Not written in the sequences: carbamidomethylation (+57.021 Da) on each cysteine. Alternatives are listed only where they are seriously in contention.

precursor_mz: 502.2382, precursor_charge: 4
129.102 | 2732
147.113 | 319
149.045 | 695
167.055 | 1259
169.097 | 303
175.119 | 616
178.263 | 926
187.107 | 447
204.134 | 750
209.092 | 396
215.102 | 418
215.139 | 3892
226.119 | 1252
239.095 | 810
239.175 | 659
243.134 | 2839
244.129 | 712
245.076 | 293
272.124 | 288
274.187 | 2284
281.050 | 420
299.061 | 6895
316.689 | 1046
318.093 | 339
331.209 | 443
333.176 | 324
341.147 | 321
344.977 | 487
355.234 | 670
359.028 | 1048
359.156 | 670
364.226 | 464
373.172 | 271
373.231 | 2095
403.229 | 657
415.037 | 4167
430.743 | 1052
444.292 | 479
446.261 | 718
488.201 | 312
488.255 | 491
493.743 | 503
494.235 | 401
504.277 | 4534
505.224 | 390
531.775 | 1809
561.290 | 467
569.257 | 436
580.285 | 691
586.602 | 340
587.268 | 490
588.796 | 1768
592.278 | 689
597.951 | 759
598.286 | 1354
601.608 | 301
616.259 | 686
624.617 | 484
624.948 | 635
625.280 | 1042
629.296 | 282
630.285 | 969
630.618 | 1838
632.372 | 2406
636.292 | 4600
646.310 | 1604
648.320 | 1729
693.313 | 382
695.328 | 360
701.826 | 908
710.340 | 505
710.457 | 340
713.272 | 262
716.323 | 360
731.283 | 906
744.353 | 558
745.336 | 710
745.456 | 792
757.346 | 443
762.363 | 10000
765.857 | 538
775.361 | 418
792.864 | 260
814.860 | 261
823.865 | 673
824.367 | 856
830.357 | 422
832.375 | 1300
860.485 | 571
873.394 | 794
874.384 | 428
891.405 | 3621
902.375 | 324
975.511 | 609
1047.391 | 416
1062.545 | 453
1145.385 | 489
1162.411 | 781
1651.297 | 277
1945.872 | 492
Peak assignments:
mz,ion
175.119,y1 +R
274.187,y2 +V
403.229,y3 +E
504.277,y4 +T
632.372,y5 +K
316.689,y5²⁺
745.456,y6 +L
373.231,y6²⁺
860.485,y7 +D
430.743,y7²⁺
975.511,y8 +D
488.255,y8²⁺
1062.545,y9 +S
531.775,y9²⁺
588.796,y10²⁺ +N
646.310,y11²⁺ +D
710.340,y12²⁺ +Q
832.375,y14²⁺ +DE
597.951,y15³⁺ +K
636.292,y16³⁺ +D
215.102,b2 +VD
587.268,b5 +KDE
830.357,b7 +QD
244.129,y4-NH3²⁺
364.226,y6-H2O²⁺
580.285,y10-NH3²⁺
701.826,y12-NH3²⁺
765.857,y13-H2O²⁺
823.865,y14-NH3²⁺
569.257,b5-H2O
187.107,a2
318.093,int(SDD)
359.156,int(DKD)
373.172,int(KDE)
488.201,int(DKDE)
598.286,y15³⁺+i
824.367,y14-NH3²⁺+i
Best hit: VDKDEQDNSDDLKTEVR
ID confidence: 99%
Next best: none
Modified residues: none | Formula: C80H132N24O36 | Theoretical neutral mass: 2004.9236 Da | Mass error: +0.0 ppm | Backbone bonds with an ion: 15 of 16 | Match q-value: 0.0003 | Protein match: Uncharacterized protein YGR237C (YGR237C, P50089) | Protein positions: 531-547 | Species: Saccharomyces cerevisiae | Residues whose order the peaks leave open: D4-E5

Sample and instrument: Sampled organism(s): Saccharomyces cerevisiae. Crosslinking mass spectrometry of recombinant budding yeast proteins to map how the shugoshin Sgo1 binds the condensin subunit Ycg1. Full-length Sgo1 with the condensin holo-complex, and an Sgo1 fragment (350-590) with a Ycg1-Brn1 subcomplex, were crosslinked with BS3 or EDC and the crosslinked bands were digested and analysed. Digestion of the proteins employed trypsin. The data come from Orbitrap Fusion Lumos.